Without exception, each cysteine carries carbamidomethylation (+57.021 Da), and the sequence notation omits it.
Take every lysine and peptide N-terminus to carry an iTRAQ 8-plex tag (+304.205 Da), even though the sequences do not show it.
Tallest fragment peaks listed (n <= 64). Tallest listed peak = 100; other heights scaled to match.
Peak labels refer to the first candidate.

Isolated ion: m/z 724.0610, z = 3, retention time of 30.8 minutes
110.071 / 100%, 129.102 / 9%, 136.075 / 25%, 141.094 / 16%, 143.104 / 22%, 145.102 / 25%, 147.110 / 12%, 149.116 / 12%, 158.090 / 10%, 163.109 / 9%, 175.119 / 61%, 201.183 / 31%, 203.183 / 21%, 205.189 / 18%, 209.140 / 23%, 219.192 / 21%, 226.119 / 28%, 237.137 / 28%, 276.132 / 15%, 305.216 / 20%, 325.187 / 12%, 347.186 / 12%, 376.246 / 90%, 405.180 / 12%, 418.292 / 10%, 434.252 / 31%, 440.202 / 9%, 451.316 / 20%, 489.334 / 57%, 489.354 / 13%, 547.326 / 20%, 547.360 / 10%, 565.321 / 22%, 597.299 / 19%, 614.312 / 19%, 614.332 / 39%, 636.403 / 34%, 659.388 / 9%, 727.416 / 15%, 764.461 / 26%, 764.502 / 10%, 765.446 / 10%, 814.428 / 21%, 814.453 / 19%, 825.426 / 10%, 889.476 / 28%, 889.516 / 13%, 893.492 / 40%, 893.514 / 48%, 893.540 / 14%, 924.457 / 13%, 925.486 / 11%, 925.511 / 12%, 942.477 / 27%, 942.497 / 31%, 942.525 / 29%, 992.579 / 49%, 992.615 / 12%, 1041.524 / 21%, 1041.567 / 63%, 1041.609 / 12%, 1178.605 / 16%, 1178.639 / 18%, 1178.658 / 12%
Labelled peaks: {"y1": 175.119, "y5": 614.332, "y6": 727.416, "y7": 814.453, "y8": 942.497, "y9": 1041.567, "y10": 1178.639, "b1": 376.246, "b2": 489.334, "b3": 636.403, "b4": 764.461, "b5": 893.514, "b6": 992.579, "b7^2": 565.321, "y1-17": 158.090, "y5-17": 597.299, "y8-17": 925.486, "y15-17^2": 889.476, "int VH-28": 209.140, "int PQ": 226.119, "int VH": 237.137, "int PQV": 325.187, "int FQE": 405.180, "immonium H": 110.071, "intact tag": 305.216}
Interpretation: AIFQEVHVQSLPQVDR, probability 0.90
Mods: only the fixed ones | Formula: C90[13C]7H156N27[15N]O28 | Theoretical neutral mass: 2169.1849 Da | Precursor mass error: -10.9 ppm | Bonds covered: 12 of 15 | Source protein: MMS19 nucleotide excision repair protein (MMS19, A0ABI7Y4T0) | Residues whose order the peaks leave open: P12-D15

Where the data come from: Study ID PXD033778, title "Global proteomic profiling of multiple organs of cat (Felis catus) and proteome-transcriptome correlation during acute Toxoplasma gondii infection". Biological source: Felis catus. Experimental condition: time: 7 days post-infection. Protease: trypsin. Instrument of acquisition: TripleTOF 5600.